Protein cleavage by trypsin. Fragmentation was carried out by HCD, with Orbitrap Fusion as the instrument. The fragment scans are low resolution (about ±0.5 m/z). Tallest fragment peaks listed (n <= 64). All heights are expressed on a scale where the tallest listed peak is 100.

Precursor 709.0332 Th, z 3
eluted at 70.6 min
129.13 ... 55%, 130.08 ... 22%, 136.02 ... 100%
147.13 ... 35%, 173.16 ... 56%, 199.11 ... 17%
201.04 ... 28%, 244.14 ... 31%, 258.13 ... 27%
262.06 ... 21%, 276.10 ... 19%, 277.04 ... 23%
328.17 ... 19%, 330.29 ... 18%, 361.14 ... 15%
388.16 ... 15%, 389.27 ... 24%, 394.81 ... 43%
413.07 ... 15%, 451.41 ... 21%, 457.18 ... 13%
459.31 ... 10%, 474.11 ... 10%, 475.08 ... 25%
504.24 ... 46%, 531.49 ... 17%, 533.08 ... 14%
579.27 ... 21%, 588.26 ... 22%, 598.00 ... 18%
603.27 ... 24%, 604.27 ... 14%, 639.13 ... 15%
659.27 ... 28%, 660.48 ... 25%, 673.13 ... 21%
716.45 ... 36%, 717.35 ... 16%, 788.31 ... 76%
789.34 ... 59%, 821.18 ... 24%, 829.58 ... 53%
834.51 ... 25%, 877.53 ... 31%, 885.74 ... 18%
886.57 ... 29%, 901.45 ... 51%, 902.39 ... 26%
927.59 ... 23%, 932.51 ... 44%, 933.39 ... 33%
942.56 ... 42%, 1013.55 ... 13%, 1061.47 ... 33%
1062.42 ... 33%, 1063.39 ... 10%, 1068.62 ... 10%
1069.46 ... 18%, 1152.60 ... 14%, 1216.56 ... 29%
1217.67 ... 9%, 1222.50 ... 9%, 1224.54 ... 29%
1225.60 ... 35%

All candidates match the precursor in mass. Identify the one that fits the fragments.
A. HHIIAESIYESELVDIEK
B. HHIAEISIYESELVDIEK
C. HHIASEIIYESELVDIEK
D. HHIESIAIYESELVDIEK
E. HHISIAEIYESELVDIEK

Result: E, HHISIAEIYESELVDIEK. Matched fragment ions of the b and y series: 16 for A, 18 for B, 17 for C, 18 for D and 20 for E.

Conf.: very high
Identified fragments: Y immonium (136.02) | y1+ (147.13) | y2-H2O+ (258.13) | y2+ (276.10) | b6++ (330.29) | b3+ (388.16) | y3+ (389.27) | b7++ (394.81) | b8++ (451.41) | b4-H2O+ (457.18) | b4+ (475.08) | y4+ (504.24) | y9++ (531.49) | b9++ (533.08) | b5+ (588.26) | y5+ (603.27) | b6+ (659.27) | y6+ (716.45) | y6+ 13C (717.35) | b7+ (788.31) | b8+ (901.45) | b8+ 13C (902.39) | y8+ (932.51) | y8+ 13C (933.39) | y9+ (1061.47) | y10+ (1224.54)